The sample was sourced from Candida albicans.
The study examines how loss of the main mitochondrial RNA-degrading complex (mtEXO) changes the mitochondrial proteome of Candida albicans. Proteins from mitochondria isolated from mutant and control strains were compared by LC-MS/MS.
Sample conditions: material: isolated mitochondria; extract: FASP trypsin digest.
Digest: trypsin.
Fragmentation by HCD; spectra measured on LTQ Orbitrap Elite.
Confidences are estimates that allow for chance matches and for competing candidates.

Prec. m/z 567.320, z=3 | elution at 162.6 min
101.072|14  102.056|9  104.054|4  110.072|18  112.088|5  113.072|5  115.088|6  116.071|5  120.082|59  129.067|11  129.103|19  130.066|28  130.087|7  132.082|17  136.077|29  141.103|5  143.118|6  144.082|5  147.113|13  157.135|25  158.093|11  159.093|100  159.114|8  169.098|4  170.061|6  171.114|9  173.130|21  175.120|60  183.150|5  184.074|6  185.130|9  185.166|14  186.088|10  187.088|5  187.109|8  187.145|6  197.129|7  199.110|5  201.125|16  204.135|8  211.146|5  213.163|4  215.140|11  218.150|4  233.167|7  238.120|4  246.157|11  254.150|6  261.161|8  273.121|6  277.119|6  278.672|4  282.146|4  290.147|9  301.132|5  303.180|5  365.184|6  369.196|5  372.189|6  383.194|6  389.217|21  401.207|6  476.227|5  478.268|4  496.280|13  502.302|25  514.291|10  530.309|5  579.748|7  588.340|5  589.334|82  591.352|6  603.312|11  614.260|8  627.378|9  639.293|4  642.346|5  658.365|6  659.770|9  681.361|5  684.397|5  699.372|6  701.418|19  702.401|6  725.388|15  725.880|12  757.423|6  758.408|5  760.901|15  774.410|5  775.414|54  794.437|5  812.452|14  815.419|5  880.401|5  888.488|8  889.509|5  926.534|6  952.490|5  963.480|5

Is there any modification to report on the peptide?
None to report.

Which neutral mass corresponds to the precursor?
Mass (neutral) 1698.938 Da, computed as (m/z − 1.00728) × 3.

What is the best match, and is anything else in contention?
LPTTTLGQIWSLVDR
Est. probability: 99%

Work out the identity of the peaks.
- 159.093: imm. W
- 589.334: y5
- 175.120: y1
- 775.414: y6
- 502.302: y4
- 389.217: y3
- 101.072: imm. Q
- 812.452: b8
- 496.280: b5-H2O
- 158.093: y1-NH3
- 514.291: b5
- 290.147: y2
- 627.378: b6
- 372.189: y3-NH3
- 273.121: y2-NH3
- 401.207: PTTT internal
- 112.088: imm. R-NH3
- 183.150: a2
- 211.146: b2
- 684.397: b7

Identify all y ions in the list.
y1, y2, y3, y4, y5 and y6.

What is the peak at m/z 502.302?
Assignment for m/z 502.302: y4, i.e. the last 4 residues (LVDR), charge 1+.

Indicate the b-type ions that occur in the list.
b2, b5, b6, b7 and b8.

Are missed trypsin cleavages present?
No, none.